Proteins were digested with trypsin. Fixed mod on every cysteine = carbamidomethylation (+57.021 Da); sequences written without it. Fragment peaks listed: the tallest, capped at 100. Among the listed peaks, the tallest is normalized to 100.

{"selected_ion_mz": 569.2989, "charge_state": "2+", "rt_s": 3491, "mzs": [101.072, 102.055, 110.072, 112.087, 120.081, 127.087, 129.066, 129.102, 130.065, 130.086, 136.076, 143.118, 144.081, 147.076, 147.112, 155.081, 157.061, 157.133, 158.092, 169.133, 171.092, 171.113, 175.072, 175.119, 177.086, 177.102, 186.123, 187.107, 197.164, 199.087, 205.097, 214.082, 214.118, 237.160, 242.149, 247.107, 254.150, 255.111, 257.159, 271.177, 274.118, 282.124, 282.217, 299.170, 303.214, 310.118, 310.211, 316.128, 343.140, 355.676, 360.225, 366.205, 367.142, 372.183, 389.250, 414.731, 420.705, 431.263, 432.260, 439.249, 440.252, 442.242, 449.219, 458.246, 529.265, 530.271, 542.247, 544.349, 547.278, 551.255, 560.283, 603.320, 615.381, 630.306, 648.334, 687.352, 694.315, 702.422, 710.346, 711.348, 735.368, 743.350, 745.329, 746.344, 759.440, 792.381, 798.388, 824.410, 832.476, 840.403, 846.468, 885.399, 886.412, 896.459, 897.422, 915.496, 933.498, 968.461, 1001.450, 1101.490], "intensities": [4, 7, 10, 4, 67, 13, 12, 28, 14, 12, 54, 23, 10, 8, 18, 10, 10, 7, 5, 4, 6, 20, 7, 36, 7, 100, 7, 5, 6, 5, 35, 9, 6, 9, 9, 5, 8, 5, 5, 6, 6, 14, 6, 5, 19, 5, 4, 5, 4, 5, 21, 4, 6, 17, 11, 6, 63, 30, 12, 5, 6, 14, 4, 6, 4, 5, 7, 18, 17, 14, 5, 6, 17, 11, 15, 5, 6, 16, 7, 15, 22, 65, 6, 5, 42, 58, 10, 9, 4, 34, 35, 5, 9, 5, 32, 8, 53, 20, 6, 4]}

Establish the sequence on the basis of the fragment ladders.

The precursor at m/z 569.2989, charge 2+, has a neutral mass of 1136.583 Da.

y series, read from the C-terminus, starting from water plus a proton (19.018):
y1 147.112: +128.094 = K
y? 360.225: +213.113 = tentatively G + R, or N + V, order unknown
y? 431.263: +71.038 = A
y? 544.349: +113.086 = L/I
y? 615.381: +71.032 = A
y? 702.422: +87.041 = S
y? 759.440: +57.018 = G
y? 846.468: +87.028 = S
y? 933.498: +87.030 = S
Beyond the last y ion, up to the whole peptide (MH+): 204.09 = tentatively F + G, order unknown

What the steps support is [204.09 Da]SSGSALA[213.113 Da]K; they leave the rest open. I and L are not distinguished.

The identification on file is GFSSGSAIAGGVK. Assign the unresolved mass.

GF accounts for the 204.09 gap (calc. 204.090).
GGV accounts for the 213.113 gap (calc. 213.111).
The whole peptide comes to 1136.583 Da, against 1136.583 measured.

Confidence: very strong, 99%
Annotated peaks:
  120.081 immonium F
  129.102 y1-H2O
  130.086 y1-NH3
  147.112 y1
  177.102 a2
  205.097 b2
  214.118 internal GGV
  242.149 internal IAG
  274.118 b3-H2O
  299.170 internal IAGG
  360.225 y4
  414.731 y10-H2O++
  431.263 y5
  458.246 y11-H2O++
  544.349 y6
  560.283 p-H2O++
  615.381 y7
  702.422 y8
  759.440 y9
  846.468 y10
  915.496 y11-H2O
  933.498 y11